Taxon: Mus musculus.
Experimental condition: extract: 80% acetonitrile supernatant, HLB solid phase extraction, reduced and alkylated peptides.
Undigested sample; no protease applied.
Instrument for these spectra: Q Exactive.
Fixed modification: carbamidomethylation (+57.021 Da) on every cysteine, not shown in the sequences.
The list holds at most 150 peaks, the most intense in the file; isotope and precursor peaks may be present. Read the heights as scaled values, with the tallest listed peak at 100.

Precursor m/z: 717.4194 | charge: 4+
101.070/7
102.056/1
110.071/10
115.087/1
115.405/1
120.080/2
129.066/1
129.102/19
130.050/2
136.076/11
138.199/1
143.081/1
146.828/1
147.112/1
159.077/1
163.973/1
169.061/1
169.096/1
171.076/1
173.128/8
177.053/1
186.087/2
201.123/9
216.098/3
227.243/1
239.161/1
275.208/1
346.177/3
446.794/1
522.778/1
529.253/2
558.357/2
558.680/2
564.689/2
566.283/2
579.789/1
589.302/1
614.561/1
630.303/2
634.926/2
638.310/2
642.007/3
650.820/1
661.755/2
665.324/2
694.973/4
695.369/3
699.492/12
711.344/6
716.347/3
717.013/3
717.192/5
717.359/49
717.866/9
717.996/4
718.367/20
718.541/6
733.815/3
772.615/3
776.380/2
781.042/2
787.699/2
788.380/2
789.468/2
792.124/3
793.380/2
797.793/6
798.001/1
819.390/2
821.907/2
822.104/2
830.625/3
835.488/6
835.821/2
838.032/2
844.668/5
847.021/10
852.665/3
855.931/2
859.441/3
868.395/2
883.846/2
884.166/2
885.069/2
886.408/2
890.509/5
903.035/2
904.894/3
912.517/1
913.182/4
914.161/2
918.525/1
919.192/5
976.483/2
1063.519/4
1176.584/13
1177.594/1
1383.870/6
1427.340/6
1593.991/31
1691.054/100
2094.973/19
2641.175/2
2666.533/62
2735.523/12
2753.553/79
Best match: ISYLQREATNPPIIQEEKPKKKKK (0.90)
PTMs: none
Elemental formula: C129H220N36O37
Theoretical neutral mass: 2865.6440 Da
Share of listed intensity explained: 54%
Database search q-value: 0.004
Taxon: Mus musculus
Neutral mass: 2865.648 Da
Stretches of unproven order: Y3-N10, P12-I13, I14-K22
Marked peaks:
101.070 Imm-Q
102.056 Imm-E
129.102 y1-H2O
136.076 Imm-Y
147.112 y1
173.128 a2
201.123 b2
216.098 internal-TN
275.208 y2
346.177 b3-H2O
522.778 b9-H2O²⁺
579.789 b10-H2O²⁺
918.525 y23³⁺
1176.584 b10
1177.594 b10+i
1383.870 y11
1593.991 y13
1691.054 y14
2666.533 y22
2735.523 y23-H2O
2753.553 y23